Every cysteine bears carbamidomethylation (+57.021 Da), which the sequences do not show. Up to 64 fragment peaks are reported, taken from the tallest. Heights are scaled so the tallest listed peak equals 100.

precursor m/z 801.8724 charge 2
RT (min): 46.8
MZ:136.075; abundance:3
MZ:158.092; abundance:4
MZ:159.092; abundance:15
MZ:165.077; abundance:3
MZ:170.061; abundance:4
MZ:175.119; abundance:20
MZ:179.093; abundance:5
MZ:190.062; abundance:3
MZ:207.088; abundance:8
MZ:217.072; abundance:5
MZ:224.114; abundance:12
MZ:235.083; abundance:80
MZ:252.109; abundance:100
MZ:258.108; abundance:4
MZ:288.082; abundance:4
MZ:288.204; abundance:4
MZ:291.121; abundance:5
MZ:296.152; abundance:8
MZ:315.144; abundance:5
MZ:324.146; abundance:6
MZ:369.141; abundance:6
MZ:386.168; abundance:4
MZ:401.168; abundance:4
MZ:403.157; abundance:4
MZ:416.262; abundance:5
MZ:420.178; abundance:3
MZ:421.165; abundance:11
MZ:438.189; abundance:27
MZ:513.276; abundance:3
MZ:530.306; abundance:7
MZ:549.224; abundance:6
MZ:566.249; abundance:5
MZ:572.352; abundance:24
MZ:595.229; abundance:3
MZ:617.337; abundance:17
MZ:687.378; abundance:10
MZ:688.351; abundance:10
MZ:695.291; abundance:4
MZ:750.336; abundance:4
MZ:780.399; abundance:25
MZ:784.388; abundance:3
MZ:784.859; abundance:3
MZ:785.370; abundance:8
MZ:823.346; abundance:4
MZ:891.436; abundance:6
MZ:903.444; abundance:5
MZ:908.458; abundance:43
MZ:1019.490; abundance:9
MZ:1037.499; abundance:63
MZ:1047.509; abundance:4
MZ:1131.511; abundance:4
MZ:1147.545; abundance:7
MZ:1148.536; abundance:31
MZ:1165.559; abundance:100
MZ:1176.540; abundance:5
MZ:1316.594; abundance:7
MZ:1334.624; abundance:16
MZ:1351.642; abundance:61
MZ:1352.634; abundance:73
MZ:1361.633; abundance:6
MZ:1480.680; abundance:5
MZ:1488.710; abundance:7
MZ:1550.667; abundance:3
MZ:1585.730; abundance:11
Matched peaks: 136.075 (Imm-Y); 158.092 (y1-NH3+); 159.092 (Imm-W); 175.119 (y1+); 224.114 (a2+); 235.083 (b2-NH3+); 252.109 (b2+); 258.108 (QE internal); 288.204 (y2+); 296.152 (HW-CO internal); 315.144 (WQ internal); 324.146 (HW internal); 386.168 (QEQ internal); 416.262 (y3+); 420.178 (b3-H2O+); 421.165 (b3-NH3+); 438.189 (b3+); 513.276 (y4-NH3+); 530.306 (y4+); 549.224 (b4-NH3+); 566.249 (b4+); 617.337 (y5+); 695.291 (b5+); 780.399 (y6+); 823.346 (b6+); 891.436 (y7-NH3+); 908.458 (y7+); 1019.490 (y8-H2O+); 1037.499 (y8+); 1147.545 (y9-H2O+); 1148.536 (y9-NH3+); 1165.559 (y9+); 1334.624 (y10-NH3+); 1351.642 (y10+); 1352.634 (y10+ isotope); 1488.710 (y11+)
Best candidate: NHWQEQYSNQIR (0.99)
Monoisotopic mass: 1601.7335 Da | Protein: E1 ubiquitin-activating enzyme (g.42566, A0A1B6EJ56) | Order taken from the database: none

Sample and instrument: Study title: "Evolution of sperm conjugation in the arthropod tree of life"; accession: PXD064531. Sample details: organism: Cuerna striata; material: spermatostyles (pooled from several males); extract: SDS-PAGE gel slice, in-gel tryptic digest; fraction: gel slice 2. Cleaved with trypsin. The mass spectrometer was Orbitrap Fusion Lumos.